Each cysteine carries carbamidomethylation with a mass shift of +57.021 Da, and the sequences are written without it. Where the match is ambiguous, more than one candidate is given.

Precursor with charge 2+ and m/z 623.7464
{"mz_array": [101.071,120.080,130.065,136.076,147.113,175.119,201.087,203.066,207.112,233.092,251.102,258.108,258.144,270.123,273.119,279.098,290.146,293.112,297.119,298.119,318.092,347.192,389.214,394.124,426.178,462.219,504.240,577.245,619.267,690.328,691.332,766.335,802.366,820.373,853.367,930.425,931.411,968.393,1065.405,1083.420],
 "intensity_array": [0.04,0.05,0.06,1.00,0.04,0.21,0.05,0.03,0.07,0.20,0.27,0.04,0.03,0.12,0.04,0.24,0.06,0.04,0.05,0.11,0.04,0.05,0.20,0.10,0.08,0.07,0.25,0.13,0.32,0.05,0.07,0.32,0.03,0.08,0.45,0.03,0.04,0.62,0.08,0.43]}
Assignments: 120.080 [Imm-F] | 136.076 [Imm-Y] | 175.119 [y1] | 203.066 [int. DS] | 251.102 [a2] | 273.119 [y2-NH3] | 279.098 [b2] | 290.146 [y2] | 318.092 [int. DDS] | 389.214 [y3] | 394.124 [b3] | 504.240 [y4] | 619.267 [y5] | 766.335 [y6] | 853.367 [y7] | 968.393 [y8] | 1065.405 [y9-H2O] | 1083.420 [y9]
Possible identities: {"YDDSFDDVDR": "99%"}
Modified residues: none
Calculated mass: 1245.4786 Da
Precursor mass error: -0.3 ppm
Intensity explained: 76%
Bond coverage: 9 of 9
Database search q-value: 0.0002

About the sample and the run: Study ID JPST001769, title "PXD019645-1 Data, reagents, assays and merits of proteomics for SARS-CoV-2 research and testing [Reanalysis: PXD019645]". For digestion, trypsin was used. Data were collected on Orbitrap Fusion Lumos.